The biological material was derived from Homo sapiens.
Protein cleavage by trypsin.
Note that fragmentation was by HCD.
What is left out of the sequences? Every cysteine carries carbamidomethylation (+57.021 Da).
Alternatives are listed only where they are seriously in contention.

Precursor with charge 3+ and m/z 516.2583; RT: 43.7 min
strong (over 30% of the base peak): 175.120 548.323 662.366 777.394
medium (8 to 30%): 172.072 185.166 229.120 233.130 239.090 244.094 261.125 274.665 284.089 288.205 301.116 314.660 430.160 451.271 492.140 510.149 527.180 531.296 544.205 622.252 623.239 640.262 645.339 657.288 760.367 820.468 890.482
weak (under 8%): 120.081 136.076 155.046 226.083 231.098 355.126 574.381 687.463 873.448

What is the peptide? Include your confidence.
NGEENIIDNPYLR (confidence 99%)

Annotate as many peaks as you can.
m/z 175.120: y1
m/z 288.205: y2
m/z 451.271: y3
m/z 548.323: y4
m/z 274.665: y4²⁺
m/z 662.366: y5
m/z 777.394: y6
m/z 890.482: y7
m/z 172.072: b2
m/z 301.116: b3
m/z 430.160: b4
m/z 544.205: b5
m/z 657.288: b6
m/z 531.296: y4-NH3
m/z 645.339: y5-NH3
m/z 760.367: y6-NH3
m/z 873.448: y7-NH3
m/z 155.046: b2-NH3
m/z 284.089: b3-NH3
m/z 527.180: b5-NH3
m/z 640.262: b6-NH3
m/z 226.083: internal EN-H2O
m/z 229.120: internal ID
m/z 233.130: internal PY-CO
m/z 244.094: internal EN
m/z 261.125: internal PY
m/z 136.076: immonium Y